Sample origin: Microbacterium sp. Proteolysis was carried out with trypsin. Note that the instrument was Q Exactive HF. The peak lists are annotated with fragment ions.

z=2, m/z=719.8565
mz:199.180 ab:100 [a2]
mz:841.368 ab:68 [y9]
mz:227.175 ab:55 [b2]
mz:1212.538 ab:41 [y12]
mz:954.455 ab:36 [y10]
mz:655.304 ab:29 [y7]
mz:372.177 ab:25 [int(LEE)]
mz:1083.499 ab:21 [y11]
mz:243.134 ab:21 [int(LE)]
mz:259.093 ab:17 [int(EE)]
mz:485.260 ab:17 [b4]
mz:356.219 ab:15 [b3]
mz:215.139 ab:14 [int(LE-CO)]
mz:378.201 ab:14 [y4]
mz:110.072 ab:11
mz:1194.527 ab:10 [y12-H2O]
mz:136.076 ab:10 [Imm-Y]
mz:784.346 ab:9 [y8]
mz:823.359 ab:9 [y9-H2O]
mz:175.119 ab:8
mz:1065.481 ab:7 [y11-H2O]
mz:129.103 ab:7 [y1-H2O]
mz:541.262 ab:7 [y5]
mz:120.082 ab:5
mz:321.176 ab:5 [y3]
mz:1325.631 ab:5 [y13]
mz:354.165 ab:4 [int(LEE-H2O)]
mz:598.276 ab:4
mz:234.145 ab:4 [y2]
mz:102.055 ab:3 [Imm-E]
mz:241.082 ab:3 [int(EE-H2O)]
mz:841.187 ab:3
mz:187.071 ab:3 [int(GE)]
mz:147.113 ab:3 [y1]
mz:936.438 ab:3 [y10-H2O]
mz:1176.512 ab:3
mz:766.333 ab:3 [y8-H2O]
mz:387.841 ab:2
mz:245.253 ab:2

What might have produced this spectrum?
ILEELGEGGYGSSK
Match probability: 99%

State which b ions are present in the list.
b2, b3 and b4.

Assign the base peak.
The peak at m/z 199.180 is the ion a2, which here means the first 2 residues (IL), charge 1+, minus CO.

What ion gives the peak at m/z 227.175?
That peak, m/z 227.175, is b2: the first 2 residues (IL), charge 1+.